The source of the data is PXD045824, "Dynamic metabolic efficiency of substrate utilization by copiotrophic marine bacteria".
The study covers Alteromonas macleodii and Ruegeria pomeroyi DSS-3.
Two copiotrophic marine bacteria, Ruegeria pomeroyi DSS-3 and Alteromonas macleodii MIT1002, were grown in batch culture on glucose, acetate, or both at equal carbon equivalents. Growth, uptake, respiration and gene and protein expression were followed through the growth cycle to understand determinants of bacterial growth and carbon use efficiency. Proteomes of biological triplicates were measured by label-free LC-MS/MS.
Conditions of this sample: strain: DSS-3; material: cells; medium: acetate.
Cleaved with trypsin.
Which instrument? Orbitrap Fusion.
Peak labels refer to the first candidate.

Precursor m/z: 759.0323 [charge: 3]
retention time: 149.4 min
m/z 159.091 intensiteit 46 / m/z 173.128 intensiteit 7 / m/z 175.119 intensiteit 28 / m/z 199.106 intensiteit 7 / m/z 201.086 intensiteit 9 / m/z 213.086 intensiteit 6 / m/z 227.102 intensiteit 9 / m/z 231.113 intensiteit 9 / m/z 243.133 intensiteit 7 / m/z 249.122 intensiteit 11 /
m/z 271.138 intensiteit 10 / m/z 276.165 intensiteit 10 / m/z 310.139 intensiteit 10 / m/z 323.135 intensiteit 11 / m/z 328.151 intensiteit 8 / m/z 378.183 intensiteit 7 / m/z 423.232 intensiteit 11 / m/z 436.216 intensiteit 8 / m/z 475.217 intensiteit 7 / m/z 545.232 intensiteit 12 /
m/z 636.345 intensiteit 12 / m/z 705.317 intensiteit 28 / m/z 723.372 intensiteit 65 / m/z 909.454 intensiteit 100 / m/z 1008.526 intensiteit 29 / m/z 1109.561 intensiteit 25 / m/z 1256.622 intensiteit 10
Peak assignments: 175.119: y1; 276.165: y2; 423.232: y3; 636.345: y5; 723.372: y6; 909.454: y7; 1008.526: y8; 1109.561: y9; 1256.622: y10; 201.086: b2; 545.232: b5; 199.106: PE-28 internal; 227.102: PE internal; 231.113: TF-18 internal; 249.122: TF internal; 475.217: PETF internal; 159.091: immonium W
Potential peptides:
* EAAC[+57.0215]LPETFFTVWSNVFTR: confident
Mods: carbamidomethylation on C4; Molecular formula: C105H151N25O30S; Theoretical neutral mass: 2274.0779 Da; Precursor mass error: -1.3 ppm; Bond coverage: 11 of 18; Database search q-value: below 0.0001; Organism: Ruegeria pomeroyi; Order not fixed by the main ion series: E1-A2, A3-L5, P6-F9, N15-V16